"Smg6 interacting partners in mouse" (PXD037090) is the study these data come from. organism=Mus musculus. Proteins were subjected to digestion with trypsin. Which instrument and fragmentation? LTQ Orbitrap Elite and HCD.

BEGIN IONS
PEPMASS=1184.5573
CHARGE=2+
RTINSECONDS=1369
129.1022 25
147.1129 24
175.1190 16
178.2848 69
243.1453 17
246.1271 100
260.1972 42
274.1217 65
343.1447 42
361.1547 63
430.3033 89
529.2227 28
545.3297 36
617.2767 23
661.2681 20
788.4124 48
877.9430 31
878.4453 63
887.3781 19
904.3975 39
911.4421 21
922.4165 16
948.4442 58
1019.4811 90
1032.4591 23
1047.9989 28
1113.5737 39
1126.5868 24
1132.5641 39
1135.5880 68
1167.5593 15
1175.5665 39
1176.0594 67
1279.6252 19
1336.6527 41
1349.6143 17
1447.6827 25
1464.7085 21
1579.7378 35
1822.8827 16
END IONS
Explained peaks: y1 +K = 147.11, y2 +L = 260.20, y4 +GL = 430.30, y5 +D = 545.33, y8 +GGE = 788.41, y9 +C[+57.0215] = 948.44, y10 +A = 1019.48, y11 +I = 1132.56, y12 +F = 1279.63, y13 +G = 1336.65, y14 +Q = 1464.71, y15 +D = 1579.74, y17(2+) +NK = 911.44, y19(2+) +SW = 1048.00, b2 +C[+57.0215]I = 274.12, b3 +S = 361.15, b5 +WN = 661.27, b7 +KD = 904.40, b8 +Q = 1032.46, b11 +GFI = 1349.61, y1-H2O = 129.10, y14-NH3 = 1447.68, b3-H2O = 343.14, b4-H2O = 529.22, b7-NH3 = 887.38, a2 = 246.13, int(NK) = 243.15
Putative peptide: C[+57.0215]ISWNKDQGFIAC[+57.0215]GGEDGLLK
Reliability: 99%
Modified residues: carbamidomethylation on C1 and carbamidomethylation on C13
Elemental formula: C102H158N28O33S2
Calculated monoisotopic mass: 2367.0988 Da
Explained intensity: 69%
Bonds covered: 16 of 20
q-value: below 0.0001
Precursor neutral mass: 2367.100 Da
Order not shown by the fragments: C1-I2, G14-E16, G18-L19